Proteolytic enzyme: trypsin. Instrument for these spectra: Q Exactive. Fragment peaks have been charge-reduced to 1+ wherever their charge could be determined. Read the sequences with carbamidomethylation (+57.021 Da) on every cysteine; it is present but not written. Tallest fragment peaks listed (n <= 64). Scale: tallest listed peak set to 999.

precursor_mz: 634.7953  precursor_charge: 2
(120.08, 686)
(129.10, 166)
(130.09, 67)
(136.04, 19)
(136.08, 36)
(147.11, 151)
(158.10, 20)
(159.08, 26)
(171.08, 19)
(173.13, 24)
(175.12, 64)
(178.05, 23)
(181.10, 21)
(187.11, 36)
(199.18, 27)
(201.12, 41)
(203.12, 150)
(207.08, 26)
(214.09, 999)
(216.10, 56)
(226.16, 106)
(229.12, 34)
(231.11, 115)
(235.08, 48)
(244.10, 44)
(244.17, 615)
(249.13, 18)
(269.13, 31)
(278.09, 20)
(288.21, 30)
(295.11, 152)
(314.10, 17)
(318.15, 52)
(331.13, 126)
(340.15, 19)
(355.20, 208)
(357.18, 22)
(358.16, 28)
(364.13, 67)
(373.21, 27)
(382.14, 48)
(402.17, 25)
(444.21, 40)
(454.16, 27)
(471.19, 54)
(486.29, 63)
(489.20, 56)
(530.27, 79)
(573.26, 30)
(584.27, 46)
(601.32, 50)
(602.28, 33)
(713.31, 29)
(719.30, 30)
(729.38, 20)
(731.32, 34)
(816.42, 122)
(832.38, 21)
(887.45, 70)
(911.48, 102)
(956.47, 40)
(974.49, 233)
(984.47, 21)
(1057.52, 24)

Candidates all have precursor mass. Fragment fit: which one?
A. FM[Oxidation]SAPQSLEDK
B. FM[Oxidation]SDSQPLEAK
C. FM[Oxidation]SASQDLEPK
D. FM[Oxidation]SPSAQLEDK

Answer: C
Per candidate, the matched b and y ions number 6 for A, 5 for B, 11 for C and 5 for D.

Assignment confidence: 0.99
Matched peaks:
120.08: Imm-F
244.17: y2
974.49: y9
355.20: y3-H2O
129.10: y1-H2O
295.11: b2
147.11: y1
331.13: int SQD
816.42: y7
231.11: b2-CH4SO
226.16: y2-H2O
887.45: y8
130.09: y1-NH3
364.13: b3-H2O
486.29: y4
216.10: int SQ
318.15: b3-CH4SO
601.32: y5
382.14: b3
235.08: int M[Oxidation]S
244.10: int QD
201.12: int DL-CO
444.21: int SQDL
956.47: y9-H2O
229.12: int DL
358.16: int DLE
373.21: y3
159.08: int SA
207.08: int M[Oxidation]S-CO
402.17: int ASQD
1057.52: y10-CH4SO
357.18: int QDL
729.38: y6
340.15: int DLE-H2O